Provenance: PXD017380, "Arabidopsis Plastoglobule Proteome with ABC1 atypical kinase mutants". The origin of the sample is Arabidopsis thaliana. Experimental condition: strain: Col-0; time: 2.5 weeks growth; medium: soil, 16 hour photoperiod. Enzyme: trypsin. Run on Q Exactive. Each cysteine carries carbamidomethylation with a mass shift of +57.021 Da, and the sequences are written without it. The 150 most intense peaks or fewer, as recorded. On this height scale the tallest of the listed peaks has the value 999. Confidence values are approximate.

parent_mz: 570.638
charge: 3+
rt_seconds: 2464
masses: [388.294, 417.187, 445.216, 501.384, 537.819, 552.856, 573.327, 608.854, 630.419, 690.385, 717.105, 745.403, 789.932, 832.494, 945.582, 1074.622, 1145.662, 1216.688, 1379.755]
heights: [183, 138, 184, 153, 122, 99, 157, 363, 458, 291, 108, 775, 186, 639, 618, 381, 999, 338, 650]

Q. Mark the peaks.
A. y3 (388.294), y4 (501.384), y5 (630.419), y6 (832.494), y7 (945.582), y8 (1074.622), y8 2+ (537.819), y9 (1145.662), y9 2+ (573.327), y10 (1216.688), y10 2+ (608.854), y11 (1379.755), y11 2+ (690.385), y13 2+ (789.932), y12-H2O 2+ (745.403)

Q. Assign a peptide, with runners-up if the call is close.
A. MAQYAAELW(+15.99)ELLKK, probability 0.90

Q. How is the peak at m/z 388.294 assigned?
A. The ion y3 accounts for m/z 388.294: the last 3 residues (LKK), charge 1+.

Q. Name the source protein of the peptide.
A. Ferredoxin--NADP reductase, leaf isozyme 2, chloroplastic (LFNR2, Q8W493), residues 306 to 319 (shared; other genes: 1).